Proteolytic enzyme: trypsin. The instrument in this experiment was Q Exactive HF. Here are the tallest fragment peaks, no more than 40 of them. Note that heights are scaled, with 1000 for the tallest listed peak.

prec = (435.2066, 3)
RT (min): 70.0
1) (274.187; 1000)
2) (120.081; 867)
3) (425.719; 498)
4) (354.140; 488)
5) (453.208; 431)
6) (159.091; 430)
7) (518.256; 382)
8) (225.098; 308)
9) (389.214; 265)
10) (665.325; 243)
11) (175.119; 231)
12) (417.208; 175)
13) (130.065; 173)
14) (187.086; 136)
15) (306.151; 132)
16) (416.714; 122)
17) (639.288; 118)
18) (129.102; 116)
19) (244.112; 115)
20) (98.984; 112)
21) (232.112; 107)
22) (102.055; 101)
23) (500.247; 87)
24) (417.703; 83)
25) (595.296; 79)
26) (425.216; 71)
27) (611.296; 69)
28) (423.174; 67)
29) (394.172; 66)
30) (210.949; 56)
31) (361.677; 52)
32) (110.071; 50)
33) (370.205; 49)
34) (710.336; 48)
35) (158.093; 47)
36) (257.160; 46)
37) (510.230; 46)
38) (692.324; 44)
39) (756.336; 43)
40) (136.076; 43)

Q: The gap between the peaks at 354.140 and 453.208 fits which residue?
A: The gap amounts to 99.068; the matching residue is valine (V) at residue mass 99.068.

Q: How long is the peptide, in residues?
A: 10 residues long.

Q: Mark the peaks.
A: y1+ +R (175.119); y2+ +V (274.187); y3+ +D (389.214); y4+ +E (518.256); y5+ +F (665.325); b2+ +SH (225.098); b3+ +E (354.140); b4+ +V (453.208); b5+ +W (639.288); y1-NH3+ (158.093); y2-NH3+ (257.160); y4-H2O+ (500.247); a4+ (425.216); a5+ (611.296); imm. E (102.055); imm. H (110.071); imm. F (120.081); imm. W (159.091)

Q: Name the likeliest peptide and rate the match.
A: SHEVWFEDVR
Estimated probability: 0.99

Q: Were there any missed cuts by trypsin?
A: The peptide contains none.

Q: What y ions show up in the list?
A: y1, y2, y3, y4 and y5.

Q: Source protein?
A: Spore cortex lytic enzyme (BATR1942_00375, A0ABN3Z4V8), residues 370 to 379.

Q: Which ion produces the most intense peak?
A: That's y2+ at m/z 274.187, in other words the last 2 residues (VR), charge 1+.